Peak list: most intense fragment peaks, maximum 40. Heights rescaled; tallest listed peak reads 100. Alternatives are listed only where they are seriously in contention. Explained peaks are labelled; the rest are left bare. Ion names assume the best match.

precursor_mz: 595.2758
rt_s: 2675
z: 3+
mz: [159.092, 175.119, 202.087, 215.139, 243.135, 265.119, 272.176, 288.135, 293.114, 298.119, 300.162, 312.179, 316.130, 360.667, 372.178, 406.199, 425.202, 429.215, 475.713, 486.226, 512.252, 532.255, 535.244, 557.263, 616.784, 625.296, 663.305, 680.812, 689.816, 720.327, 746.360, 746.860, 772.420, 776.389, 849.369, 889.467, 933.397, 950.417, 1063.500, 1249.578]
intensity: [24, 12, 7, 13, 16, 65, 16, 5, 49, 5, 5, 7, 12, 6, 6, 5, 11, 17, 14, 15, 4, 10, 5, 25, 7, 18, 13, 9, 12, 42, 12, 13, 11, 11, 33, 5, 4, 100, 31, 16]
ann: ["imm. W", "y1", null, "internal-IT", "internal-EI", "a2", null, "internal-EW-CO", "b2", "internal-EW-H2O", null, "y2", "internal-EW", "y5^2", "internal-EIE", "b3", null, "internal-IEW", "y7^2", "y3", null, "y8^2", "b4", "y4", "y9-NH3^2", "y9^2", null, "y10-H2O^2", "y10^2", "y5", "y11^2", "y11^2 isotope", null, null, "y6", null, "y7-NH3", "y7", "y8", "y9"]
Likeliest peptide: YEIEWITEYAC[+71.0371]HR
Est. probability: 0.90
Next best: none found
Modified residues: propionamide on C11; Chemical formula: C81H114N20O24S; Theoretical neutral mass: 1782.8036 Da; Share of listed intensity explained: 88%; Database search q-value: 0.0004; Source protein: Cation-independent mannose-6-phosphate receptor (IGF2R, P11717); Taxon: Homo sapiens; Precursor neutral mass: 1782.806 Da

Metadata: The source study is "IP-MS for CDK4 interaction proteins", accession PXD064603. Sample source (organism): Homo sapiens. The sample: strain: HEK-293T; material: cells; genotype: Flag empty vector; treatment: anti-Flag immunoprecipitation; time: 48 h after transfection; extract: Flag M2-agarose pull-down, SDS-PAGE. Enzyme used for proteolysis: trypsin. The fragmentation method was HCD, and the measurements were made on Orbitrap Fusion Lumos.